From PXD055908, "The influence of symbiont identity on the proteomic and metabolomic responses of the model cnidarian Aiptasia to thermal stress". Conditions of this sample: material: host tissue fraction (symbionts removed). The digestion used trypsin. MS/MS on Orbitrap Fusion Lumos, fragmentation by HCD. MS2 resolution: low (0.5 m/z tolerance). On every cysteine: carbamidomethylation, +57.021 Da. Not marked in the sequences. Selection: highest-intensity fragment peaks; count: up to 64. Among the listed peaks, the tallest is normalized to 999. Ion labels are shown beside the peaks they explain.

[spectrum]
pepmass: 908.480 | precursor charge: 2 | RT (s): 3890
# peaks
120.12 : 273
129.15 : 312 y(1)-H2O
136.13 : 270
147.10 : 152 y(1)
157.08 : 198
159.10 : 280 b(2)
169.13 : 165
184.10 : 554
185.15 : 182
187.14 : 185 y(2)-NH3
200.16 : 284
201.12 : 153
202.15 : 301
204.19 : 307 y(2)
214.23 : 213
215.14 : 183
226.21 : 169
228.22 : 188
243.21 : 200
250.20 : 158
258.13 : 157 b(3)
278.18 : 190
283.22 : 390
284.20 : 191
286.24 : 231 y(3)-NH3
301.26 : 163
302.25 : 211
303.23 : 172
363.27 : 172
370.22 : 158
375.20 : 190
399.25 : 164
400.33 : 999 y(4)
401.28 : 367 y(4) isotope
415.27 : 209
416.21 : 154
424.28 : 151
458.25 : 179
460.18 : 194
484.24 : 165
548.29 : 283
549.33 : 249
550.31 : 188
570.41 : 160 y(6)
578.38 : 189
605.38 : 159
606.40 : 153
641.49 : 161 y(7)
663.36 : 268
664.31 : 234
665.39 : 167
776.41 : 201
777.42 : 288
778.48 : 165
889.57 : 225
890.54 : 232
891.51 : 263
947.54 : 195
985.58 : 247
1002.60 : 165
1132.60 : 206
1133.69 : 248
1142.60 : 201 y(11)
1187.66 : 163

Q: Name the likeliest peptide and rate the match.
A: SAVDTSIEMLQAGIPVGK (99%)

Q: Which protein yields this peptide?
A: Probable D-lactate dehydrogenase, mitochondrial (A0A913WVI1), residues 267 to 284 (other genes whose proteins hold it: 2).

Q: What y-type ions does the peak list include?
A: y1, y2, y4, y6, y7 and y11.

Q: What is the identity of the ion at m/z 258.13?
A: The signal at m/z 258.13 is annotated b(3): the first 3 residues (SAV), charge 1+.

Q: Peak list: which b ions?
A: b2 and b3.